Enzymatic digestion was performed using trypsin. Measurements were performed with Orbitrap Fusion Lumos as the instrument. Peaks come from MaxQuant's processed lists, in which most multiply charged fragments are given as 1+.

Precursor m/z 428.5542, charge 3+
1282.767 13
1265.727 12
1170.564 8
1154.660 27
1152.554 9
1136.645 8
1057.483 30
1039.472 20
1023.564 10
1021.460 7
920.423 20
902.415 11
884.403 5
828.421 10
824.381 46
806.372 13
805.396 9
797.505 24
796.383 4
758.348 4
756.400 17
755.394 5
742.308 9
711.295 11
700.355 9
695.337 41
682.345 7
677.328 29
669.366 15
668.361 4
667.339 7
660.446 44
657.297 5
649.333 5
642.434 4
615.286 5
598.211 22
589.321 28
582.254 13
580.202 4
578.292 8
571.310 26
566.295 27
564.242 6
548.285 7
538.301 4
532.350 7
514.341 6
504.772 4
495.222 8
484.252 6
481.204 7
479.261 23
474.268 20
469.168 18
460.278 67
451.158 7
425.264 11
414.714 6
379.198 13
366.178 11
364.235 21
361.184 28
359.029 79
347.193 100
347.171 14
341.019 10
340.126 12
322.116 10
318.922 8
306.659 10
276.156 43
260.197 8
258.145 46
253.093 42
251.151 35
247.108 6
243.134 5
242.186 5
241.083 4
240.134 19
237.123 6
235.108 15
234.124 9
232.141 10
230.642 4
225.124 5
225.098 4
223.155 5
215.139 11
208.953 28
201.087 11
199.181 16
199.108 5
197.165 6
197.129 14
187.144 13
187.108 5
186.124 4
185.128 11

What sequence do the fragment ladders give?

Charge 3+ and m/z 428.5542 put the neutral mass of the precursor at 1282.641 Da.

y series, C-terminal end first, starting from the mass of water plus a proton (19.018):
y2 276.156: +257.138 = a gap that may be E + K, or R + T (this step gives no order)
y3 347.193: +71.037 = A
y4 460.278: +113.085 = L/I
y5 589.321: +129.043 = E
y7 805.396: +216.075 = a gap that may be C + L/I, or D + T, or E + S (this step gives no order)
y8 920.423: +115.027 = D
y9 1057.483: +137.060 = H
y10 1170.564: +113.081 = L/I
The whole peptide (MH+) lies 113.08 above the last y ion, matching L/I

In the b series, reading runs from the N-terminus and begins at a proton (1.007):
b(n) 364.235: +363.228 = an unread stretch
b(n) 479.261: +115.026 = D
b(n) 566.295: +87.034 = S
b(n) 695.337: +129.042 = E
b(n) 824.381: +129.044 = E

So far the sequence reads LLHDSEELA{257.138}, with masses in place of the unread parts. Leu and Ile weigh the same, so both are written L.

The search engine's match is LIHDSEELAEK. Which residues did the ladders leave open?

EK accounts for the 257.138 gap (calc. 257.138).
The peptide's calculated mass is 1282.640 Da.

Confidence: very high
Marked peaks: y3 347.193, y4 460.278, b7 824.381, y2-H2O 258.145, y2 276.156, int(HD) 253.093, b6 695.337, int(IH) 251.151, y9 1057.483, b6-H2O 677.328, y5 589.321, b5 566.295, y5-H2O 571.310, b4 479.261, b3 364.235, y9-H2O 1039.472, y8 920.423, b4^2+ 240.134, int(HDSE) 469.168, a2 199.181, b7-H2O 806.372, int(HDS) 340.126, int(LA) 185.128, int(AE) 201.087, y8-H2O 902.415, int(IHD) 366.178, int(EL-CO) 215.139, int(HDS-H2O) 322.116, y7 805.396, y10-H2O 1152.554, y6-H2O 700.355, y10 1170.564, b5-H2O 548.285, a6 667.339, int(EL) 243.134, int(EL-H2O) 225.124, int(IH-CO) 223.155, a7 796.383, y4^2+ 230.642, a5 538.301, int(HD-CO) 225.098